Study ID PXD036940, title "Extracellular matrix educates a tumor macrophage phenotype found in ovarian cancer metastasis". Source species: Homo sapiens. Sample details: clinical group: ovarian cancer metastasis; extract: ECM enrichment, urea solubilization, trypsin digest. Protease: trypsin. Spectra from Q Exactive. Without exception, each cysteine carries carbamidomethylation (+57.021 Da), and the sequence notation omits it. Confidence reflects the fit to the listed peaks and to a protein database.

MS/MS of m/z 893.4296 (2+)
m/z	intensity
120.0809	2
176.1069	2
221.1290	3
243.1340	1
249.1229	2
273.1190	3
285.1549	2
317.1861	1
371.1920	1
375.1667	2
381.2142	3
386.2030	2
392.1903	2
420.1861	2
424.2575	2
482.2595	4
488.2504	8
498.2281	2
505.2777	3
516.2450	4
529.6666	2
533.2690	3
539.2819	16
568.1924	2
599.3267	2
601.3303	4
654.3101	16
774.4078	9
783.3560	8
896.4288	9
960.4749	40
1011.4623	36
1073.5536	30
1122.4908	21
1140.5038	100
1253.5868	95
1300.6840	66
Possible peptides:
1. FTGNLIEDIEDGTFSK (99%)
Molecular formula: C79H120N18O29 | Monoisotopic mass: 1784.8469 Da | Precursor error: -1.2 ppm | Explained intensity: 66% | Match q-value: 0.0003 | From protein: Mimecan (OGN, P20774) | Location: 150-165 | Organism: Homo sapiens | Observed mass: 1784.845 Da | Termini: one end was not made by the enzyme | Order taken from the database: F1-T2, G3-N4, F14-K16
Assigned peaks: y3+ at 381.2142, y4+ at 482.2595, y5+ at 539.2819, y6+ at 654.3101, y7+ at 783.3560, y8+ at 896.4288, y9+ at 1011.4623, y10+ at 1140.5038, y11+ at 1253.5868, b2+ at 249.1229, b4+ at 420.1861, b5+ at 533.2690, y10-H2O+ at 1122.4908, b5-NH3+ at 516.2450, a2+ at 221.1290, a4+ at 392.1903, a5+ at 505.2777, int. IE at 243.1340, int. TGN at 273.1190, int. GNL at 285.1549, int. TGNL at 386.2030, F immonium at 120.0809